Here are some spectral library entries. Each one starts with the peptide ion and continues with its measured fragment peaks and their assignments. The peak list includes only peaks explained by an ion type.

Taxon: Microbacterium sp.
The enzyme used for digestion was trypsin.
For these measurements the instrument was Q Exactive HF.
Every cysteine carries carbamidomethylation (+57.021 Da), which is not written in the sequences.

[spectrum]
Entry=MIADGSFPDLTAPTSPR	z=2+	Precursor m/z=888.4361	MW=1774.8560
#Mass,Abundance,ion
175.119,9,y1
213.086,3,internal PD
217.137,78,a2
245.132,40,b2
260.090,4,internal DGS
272.172,9,y2
316.168,4,b3
326.171,4,internal PDL
557.305,31,y5
628.338,12,y6
722.322,4,b7
729.390,11,y7
842.477,17,y8
843.483,17,y8 isotope
957.489,4,y9
1054.553,78,y10
1055.554,100,y10 isotope
1201.619,11,y11
1345.680,5,y13
1460.698,4,y14
ID confidence: confident, 99%

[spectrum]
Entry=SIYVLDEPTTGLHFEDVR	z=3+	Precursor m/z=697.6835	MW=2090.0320
#Mass,Abundance,ion
171.113,5,internal GL
173.128,94,a2
175.119,22,y1
201.123,42,b2
229.117,7,internal LD
235.144,47,internal YV-CO
263.138,26,internal YV
274.187,100,y2
358.163,5,internal LDE
364.186,35,b3
665.326,6,y5
802.378,16,y6
972.488,5,y8
973.485,6,y8 isotope
1073.533,5,y9
1271.630,13,y11
1272.642,18,y11 isotope
ID confidence: confident, 99%

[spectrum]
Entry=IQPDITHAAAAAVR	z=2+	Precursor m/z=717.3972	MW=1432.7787
#Mass,Abundance,ion
110.071,29,immonium H
175.119,37,y1
209.103,11,internal HA
213.086,27,internal PD
225.124,11,b2-NH3
242.149,37,b2
558.340,13,y6
629.374,14,y7
766.422,12,y8
867.477,25,y9
980.565,8,y10
1192.636,100,y12
ID confidence: confident, 99%